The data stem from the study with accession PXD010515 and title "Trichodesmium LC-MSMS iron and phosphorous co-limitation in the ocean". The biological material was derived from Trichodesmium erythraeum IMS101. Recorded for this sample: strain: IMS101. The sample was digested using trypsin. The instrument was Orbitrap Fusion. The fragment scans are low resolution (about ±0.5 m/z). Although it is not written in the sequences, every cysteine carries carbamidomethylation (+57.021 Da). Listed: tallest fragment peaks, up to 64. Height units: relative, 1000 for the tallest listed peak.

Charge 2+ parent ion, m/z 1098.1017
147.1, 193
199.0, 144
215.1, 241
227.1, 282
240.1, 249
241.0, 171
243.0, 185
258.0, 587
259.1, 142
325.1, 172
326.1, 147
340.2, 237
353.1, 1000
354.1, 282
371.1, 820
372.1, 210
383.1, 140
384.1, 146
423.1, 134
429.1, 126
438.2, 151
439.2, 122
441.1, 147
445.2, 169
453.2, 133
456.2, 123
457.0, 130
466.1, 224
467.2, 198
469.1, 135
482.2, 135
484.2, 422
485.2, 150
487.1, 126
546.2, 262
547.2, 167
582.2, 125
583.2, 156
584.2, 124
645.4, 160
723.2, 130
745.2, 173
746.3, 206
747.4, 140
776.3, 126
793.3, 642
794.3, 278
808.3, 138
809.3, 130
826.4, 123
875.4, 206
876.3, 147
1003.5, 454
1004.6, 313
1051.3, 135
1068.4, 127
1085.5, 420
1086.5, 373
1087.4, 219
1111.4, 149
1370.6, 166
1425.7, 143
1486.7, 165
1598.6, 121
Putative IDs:
  EQLIIIDGNNPIETVTNAIK [high, 99%]
PTMs: none
Chemical formula: C96H163N25O33
Monoisotopic mass: 2194.1845 Da
Mass error: +2.0 ppm
From protein: Adenylate kinase (adk, Q110C6)
Position in protein: 165-184
Observed mass: 2194.189 Da
Stretches of unproven order: E1-Q2, I6-D7, G8-N10, P11-I12, N17-I19
Ions assigned:
353.1 → b(3)-H2O
371.1 → b(3)
258.0 → b(2)
484.2 → b(4)
1085.5 → y(10)
546.2 → y(5)
240.1 → b(2)-H2O
466.1 → b(4)-H2O
372.1 → b(3) M+1
746.3 → y(7)
875.4 → y(8)
147.1 → y(1)
445.2 → y(4)
1370.6 → y(13)
645.4 → y(6)
485.2 → b(4) M+1
876.3 → y(8) M+1
808.3 → b(7)-NH3
456.2 → a(4)
1598.6 → y(15)